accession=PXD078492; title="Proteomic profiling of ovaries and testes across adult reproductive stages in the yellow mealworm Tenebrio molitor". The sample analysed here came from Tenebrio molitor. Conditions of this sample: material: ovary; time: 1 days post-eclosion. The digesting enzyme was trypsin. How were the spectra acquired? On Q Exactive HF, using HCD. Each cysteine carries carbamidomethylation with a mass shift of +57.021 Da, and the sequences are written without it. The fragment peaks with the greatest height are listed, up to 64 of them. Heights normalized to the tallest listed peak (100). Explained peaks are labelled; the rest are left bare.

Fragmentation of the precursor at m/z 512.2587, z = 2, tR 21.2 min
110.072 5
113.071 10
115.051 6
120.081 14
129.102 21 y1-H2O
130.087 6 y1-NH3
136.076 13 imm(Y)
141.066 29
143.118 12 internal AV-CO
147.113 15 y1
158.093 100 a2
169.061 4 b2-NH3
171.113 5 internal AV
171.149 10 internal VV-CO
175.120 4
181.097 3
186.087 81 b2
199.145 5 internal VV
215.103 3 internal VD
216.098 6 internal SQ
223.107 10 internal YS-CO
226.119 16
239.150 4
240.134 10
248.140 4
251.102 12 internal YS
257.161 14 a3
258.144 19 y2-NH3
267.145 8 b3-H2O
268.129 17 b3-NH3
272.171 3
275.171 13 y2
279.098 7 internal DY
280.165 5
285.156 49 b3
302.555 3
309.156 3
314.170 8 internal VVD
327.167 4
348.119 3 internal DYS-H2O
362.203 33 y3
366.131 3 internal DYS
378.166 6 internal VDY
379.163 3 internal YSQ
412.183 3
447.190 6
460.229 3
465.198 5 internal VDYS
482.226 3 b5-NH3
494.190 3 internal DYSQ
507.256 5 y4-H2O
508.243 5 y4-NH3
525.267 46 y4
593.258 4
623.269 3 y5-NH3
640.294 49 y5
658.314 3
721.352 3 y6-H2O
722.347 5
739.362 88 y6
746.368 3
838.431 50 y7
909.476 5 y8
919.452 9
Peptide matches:
1) NAVVDYSQK (confidence 99%)
Chemical formula: C44H70N12O16; Precursor error: -0.4 ppm; Intensity explained: 83%; Cleavages seen: 8 of 8; Neutral mass: 1022.503 Da; Order not shown by the fragments: none